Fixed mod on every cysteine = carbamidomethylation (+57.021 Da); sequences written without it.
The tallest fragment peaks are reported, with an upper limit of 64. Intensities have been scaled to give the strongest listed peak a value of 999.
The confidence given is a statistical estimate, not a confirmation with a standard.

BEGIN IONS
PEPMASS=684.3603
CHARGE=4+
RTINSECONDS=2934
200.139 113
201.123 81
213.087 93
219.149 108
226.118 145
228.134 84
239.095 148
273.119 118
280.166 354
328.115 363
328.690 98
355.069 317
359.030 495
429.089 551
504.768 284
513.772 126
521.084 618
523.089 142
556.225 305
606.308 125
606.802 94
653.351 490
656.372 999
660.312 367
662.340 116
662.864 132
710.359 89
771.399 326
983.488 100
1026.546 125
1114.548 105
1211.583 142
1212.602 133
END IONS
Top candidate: KIAM(+15.99)HVAATSPLSLSPDDLDPAAIER (toss-up)
Observed mass: 2733.412 Da
Matched peaks: y6 656.372; b13-18^2+ 653.351; internal PDD 328.115; y5^2+ 280.166; y7 771.399; internal PDDLD 556.225; b10-18^2+ 504.768; y11 1211.583; b10^2+ 513.772; y11^2+ 606.308; b10 1026.546; y10 1114.548; y6^2+ 328.690; internal PD 213.087; internal LS 201.123

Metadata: The biological material was derived from Caulobacter vibrioides. Sample details: strain: NA1000 derivative; material: cells; extract: anti-FLAG co-immunoprecipitation after formaldehyde crosslinking. Proteins were digested with trypsin. For these measurements the instrument was Q Exactive Plus and fragmentation was done by HCD.